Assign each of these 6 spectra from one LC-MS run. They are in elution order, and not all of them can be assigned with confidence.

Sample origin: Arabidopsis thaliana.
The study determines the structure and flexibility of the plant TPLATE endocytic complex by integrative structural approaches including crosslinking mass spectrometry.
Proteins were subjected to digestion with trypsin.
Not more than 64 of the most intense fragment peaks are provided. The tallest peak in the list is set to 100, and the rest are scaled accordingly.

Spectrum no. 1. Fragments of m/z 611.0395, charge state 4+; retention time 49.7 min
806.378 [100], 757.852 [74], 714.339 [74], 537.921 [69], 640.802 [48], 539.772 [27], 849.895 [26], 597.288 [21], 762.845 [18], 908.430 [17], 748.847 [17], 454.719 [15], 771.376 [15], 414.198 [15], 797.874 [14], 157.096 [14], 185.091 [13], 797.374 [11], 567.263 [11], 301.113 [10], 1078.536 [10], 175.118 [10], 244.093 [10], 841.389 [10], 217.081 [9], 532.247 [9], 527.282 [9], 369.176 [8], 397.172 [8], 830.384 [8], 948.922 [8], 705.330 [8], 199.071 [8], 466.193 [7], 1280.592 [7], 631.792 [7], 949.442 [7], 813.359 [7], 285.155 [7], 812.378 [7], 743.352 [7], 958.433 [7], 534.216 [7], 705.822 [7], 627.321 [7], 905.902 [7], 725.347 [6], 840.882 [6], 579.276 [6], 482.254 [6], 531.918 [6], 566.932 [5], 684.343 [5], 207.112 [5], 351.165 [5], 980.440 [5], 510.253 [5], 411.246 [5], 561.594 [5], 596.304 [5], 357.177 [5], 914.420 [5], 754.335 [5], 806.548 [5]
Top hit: LGNELSESPSFSDGLHSSE(+57.02)HVR
Confidence in the match: 50%
Other candidates: LGNELSESPSFSDGLHSSEH(+57.02)VR 15%; LGNELSESPSFSDGLH(+57.02)SSEHVR 5%; other 30%
The doubt is over which residue is modified.
Labelled peaks, assuming the first: 157.096 (internal SP-CO), 175.118 (y1), 185.091 (internal SP), 199.071 (internal SE-H2O), 217.081 (internal SE), 244.093 (internal NE), 285.155 (b3), 301.113 (internal GNE), 357.177 (internal NEL), 397.172 (b4-NH3), 411.246 (y3), 414.198 (b4), 454.719 (y7 2+), 510.253 (b5-NH3), 527.282 (b5), 534.216 (internal PSFSD), 537.921 (y14 3+), 539.772 (y9 2+), 566.932 (y15 3+), 567.263 (y15 3+ M+1), 596.304 (b6-H2O), 597.288 (y10 2+), 631.792 (y11-H2O 2+), 640.802 (y11 2+), 684.343 (y5), 705.330 (y12-H2O 2+), 705.822 (y12-NH3 2+), 714.339 (y12 2+), 725.347 (b7-H2O), 743.352 (b7), 748.847 (y13-H2O 2+), 757.852 (y13 2+), 771.376 (y6), 797.374 (y14-H2O 2+), 797.874 (y14-H2O 2+ M+1), 806.378 (y14 2+), 812.378 (b8-H2O), 813.359 (b8-NH3), 830.384 (b8), 840.882 (y15-H2O 2+), 841.389 (y15-H2O 2+ M+1), 849.895 (y15 2+), 905.902 (y16-NH3 2+), 908.430 (y7), 914.420 (y16 2+), 948.922 (y17-H2O 2+), 1078.536 (y9), 1280.592 (y11)

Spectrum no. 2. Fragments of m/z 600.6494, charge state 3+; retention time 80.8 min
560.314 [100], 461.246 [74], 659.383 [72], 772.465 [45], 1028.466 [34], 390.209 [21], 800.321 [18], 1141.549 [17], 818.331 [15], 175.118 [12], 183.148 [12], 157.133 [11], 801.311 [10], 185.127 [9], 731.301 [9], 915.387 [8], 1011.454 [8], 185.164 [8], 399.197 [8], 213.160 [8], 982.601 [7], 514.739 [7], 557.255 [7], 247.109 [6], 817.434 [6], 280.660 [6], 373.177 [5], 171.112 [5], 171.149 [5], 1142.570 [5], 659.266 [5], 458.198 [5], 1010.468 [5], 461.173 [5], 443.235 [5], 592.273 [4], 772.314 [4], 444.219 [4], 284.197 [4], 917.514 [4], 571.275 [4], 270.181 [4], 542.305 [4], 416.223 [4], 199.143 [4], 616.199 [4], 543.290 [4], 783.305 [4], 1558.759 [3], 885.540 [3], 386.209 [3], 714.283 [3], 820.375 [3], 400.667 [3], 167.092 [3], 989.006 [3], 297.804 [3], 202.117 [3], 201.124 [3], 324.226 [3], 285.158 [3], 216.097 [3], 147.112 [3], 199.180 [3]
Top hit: no confident match

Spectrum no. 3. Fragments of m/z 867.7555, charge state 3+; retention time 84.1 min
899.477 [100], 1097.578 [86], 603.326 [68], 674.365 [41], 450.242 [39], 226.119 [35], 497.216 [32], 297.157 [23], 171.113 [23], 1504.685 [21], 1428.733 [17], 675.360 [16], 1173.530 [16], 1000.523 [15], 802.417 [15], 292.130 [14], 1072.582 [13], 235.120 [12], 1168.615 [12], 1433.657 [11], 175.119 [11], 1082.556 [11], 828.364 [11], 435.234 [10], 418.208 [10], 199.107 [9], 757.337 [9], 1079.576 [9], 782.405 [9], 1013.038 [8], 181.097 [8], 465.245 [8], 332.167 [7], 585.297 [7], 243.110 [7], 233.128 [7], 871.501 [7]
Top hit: GLYQSQPHFDPYAPTPQAPAPYR
Confidence in the match: 99%
Elemental formula: C121H169N31O34
Labelled peaks: 171.113 (b2), 175.119 (y1), 181.097 (internal PT-H2O), 199.107 (internal PT), 226.119 (internal QP), 235.120 (internal PH), 292.130 (internal YQ), 297.157 (internal PQA), 418.208 (y3-NH3), 435.234 (y3), 450.242 (y8 2+), 465.245 (internal PQAPA), 497.216 (internal PHFD), 603.326 (y5), 674.365 (y6), 757.337 (internal PHFDPY), 802.417 (y7), 899.477 (y8), 1000.523 (y9), 1079.576 (y10-H2O), 1097.578 (y10), 1168.615 (y11), 1173.530 (b10), 1428.733 (y13), 1433.657 (b12), 1504.685 (b13)

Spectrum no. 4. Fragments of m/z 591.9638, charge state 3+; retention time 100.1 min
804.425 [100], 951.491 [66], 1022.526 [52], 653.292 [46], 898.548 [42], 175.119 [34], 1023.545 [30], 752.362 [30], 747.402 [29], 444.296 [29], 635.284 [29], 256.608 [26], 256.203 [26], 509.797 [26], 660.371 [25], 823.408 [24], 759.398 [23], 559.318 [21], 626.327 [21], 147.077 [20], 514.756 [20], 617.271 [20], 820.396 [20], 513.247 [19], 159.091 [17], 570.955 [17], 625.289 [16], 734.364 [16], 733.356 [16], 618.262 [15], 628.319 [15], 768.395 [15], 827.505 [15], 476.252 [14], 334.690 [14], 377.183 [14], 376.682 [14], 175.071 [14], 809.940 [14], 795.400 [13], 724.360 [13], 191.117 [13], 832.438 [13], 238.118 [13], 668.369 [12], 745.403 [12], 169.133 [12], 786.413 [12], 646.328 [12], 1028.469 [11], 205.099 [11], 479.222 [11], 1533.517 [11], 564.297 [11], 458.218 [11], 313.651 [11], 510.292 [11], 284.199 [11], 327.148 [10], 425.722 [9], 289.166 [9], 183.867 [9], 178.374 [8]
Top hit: SSGGD(-18.01)GPLVAFGSTDGVIR
Confidence in the match: 70%
Other candidates: S(-18.01)SGGDGPLVAFGSTDGVIR 5%; SS(-18.01)GGDGPLVAFGSTDGVIR 5%; other 20%
The doubt is over which residue is modified.
Labelled peaks, assuming the first: 147.077 (a2), 175.071 (b2), 175.119 (y1), 205.099 (internal FG), 284.199 (internal LVA), 444.296 (y4), 476.252 (y9 2+), 559.318 (y5), 635.284 (b8-H2O), 653.292 (b8), 660.371 (y6), 724.360 (a9), 747.402 (y7), 752.362 (b9), 786.413 (y8-H2O), 795.400 (a10), 804.425 (y8), 823.408 (b10), 951.491 (y9), 1022.526 (y10)

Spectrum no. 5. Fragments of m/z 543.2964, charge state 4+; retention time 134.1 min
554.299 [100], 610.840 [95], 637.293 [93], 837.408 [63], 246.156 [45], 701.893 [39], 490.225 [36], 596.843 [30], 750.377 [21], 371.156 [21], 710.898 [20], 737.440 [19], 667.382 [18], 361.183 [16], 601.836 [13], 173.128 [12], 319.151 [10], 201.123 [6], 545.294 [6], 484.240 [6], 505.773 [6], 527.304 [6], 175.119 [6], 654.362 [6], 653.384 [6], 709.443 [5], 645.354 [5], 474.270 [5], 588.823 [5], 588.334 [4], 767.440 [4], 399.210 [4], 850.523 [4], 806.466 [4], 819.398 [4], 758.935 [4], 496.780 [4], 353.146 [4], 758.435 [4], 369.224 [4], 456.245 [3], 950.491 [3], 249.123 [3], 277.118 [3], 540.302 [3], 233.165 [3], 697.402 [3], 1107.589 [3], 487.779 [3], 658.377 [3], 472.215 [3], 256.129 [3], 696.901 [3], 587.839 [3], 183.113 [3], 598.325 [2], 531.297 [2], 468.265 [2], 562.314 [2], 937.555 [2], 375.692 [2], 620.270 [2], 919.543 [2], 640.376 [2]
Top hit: (+57.02)-RGQKPLPGTDIISLFEDAR
Confidence in the match: 55%
Other candidates: other 45%
Labelled peaks: 173.128 (internal IS-CO), 175.119 (y1), 183.113 (internal IS-H2O), 201.123 (internal IS), 246.156 (y2), 249.123 (internal FE-CO), 256.129 (internal PGT), 277.118 (internal FE), 319.151 (y5 2+), 361.183 (y3), 369.224 (b6 2+), 371.156 (internal PGTD), 375.692 (y6 2+), 399.210 (b3), 472.215 (y4-H2O), 474.270 (b13 3+), 484.240 (internal PGTDI), 487.779 (b9-H2O 2+), 490.225 (y4), 496.780 (b9 2+), 527.304 (b4), 545.294 (b10-H2O 2+), 554.299 (b10 2+), 601.836 (b11-H2O 2+), 610.840 (b11 2+), 620.270 (y5-NH3), 637.293 (y5), 658.377 (b12-H2O 2+), 667.382 (b12 2+), 701.893 (b13-H2O 2+), 709.443 (a6), 710.898 (b13 2+), 737.440 (b6), 750.377 (y6), 758.435 (b14-H2O 2+), 758.935 (b14-H2O 2+ M+1), 767.440 (b14 2+), 819.398 (y7-H2O), 837.408 (y7), 950.491 (y8), 1107.589 (b10)

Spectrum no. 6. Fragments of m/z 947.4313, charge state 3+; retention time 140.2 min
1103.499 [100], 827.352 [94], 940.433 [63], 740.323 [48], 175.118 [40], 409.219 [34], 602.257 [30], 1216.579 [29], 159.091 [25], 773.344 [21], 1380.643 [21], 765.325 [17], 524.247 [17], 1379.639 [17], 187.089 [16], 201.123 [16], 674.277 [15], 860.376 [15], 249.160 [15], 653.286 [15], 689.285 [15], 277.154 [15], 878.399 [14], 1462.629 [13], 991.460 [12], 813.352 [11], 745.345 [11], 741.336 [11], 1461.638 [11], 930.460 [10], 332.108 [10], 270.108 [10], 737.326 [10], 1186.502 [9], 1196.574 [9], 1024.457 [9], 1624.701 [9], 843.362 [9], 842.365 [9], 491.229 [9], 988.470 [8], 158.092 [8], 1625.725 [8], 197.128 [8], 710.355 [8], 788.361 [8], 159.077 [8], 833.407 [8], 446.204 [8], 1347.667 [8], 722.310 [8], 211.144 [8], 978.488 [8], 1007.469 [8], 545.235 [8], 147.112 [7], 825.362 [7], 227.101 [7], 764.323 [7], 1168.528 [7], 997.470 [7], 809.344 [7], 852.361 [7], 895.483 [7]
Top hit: VGWSDEVSPGN(+0.98)GFQYIYLSSEDYAR
Confidence in the match: 90%
Elemental formula: C128H178N30O44
Taxon: Arabidopsis thaliana
Labelled peaks: 158.092 (y1-NH3), 159.091 (Imm-W), 175.118 (y1), 201.123 (internal LS), 249.160 (internal YI-CO), 270.108 (internal PGN(+0.98)), 277.154 (internal YI), 332.108 (internal SDE), 409.219 (y3), 524.247 (y4), 545.235 (b5), 602.257 (internal PGN(+0.98)GFQ), 653.286 (y5), 674.277 (b6), 722.310 (y6-H2O), 740.323 (y6), 745.345 (y12-H2O 2+), 773.344 (b7), 809.344 (y7-H2O), 827.352 (y7), 842.365 (b8-H2O), 843.362 (b8-H2O M+1), 860.376 (b8), 940.433 (y8), 1103.499 (y9), 1186.502 (b12), 1216.579 (y10), 1379.639 (y11), 1380.643 (y11 M+1), 1461.638 (b14), 1624.701 (b15)